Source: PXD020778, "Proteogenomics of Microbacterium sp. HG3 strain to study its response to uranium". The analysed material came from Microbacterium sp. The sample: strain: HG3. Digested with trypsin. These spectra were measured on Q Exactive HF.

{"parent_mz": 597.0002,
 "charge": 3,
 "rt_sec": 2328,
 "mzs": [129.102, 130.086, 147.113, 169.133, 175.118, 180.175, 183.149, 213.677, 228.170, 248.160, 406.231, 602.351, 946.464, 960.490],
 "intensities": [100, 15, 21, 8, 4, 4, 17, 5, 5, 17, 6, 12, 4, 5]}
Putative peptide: KVFGERIDEIPVSATK
ID confidence: 90%
Theoretical neutral mass: 1787.9781 Da
Cleavages seen: 5 of 15
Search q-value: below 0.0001
Identified fragments: 129.102 y1-18, 130.086 y1-17, 147.113 y1, 228.170 b2, 248.160 y2, 406.231 y4, 602.351 y6